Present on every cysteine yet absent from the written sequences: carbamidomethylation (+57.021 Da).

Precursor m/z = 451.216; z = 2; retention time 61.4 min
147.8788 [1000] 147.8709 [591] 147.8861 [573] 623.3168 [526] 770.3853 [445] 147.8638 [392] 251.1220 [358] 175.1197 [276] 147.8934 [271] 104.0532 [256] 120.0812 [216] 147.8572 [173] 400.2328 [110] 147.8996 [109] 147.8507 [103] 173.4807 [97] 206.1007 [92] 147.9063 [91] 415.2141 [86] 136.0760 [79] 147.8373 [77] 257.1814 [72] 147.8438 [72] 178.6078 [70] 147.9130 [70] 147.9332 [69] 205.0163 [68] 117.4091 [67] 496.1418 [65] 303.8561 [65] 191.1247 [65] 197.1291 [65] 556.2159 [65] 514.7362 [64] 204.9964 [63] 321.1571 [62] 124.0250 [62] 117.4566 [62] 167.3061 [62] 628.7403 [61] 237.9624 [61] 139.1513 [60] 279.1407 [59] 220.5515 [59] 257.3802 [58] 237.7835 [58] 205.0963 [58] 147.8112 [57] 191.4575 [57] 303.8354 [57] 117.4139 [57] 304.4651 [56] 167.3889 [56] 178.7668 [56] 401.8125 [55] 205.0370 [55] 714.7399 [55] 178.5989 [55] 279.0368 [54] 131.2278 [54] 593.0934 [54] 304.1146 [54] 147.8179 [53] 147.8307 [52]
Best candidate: MFGDIYR, fairly confident, 90%
Modified residues: none
Chemical formula: C41H60N10O11S
Calculated mass: 900.4164 Da
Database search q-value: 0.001
Source protein: CDP-glucose-4,6-dehydratase, putative (DVU_0073, Q72FZ0)
Protein positions: 1-7
Order taken from the database: G3-Y6
Annotated peaks: 175.1197 y1, 623.3168 y5, 770.3853 y6, 321.1571 y2-NH3, 251.1220 a2, 104.0532 imm(M), 120.0812 imm(F), 136.0760 imm(Y)

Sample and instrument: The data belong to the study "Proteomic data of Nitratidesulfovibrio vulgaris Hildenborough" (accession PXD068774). Sample: Nitratidesulfovibrio vulgaris str. Hildenborough. Sample conditions: strain: Hildenborough DSM 644; material: whole cell pellet; treatment: no sulfamethoxazole; dose: 0 µM; medium: hydrogen, acetate, sulfate; time: day 31, late stationary phase; extract: tryptic digest of crude extract. Proteolysis: trypsin. Mass spectrometer Orbitrap Fusion, fragmentation HCD.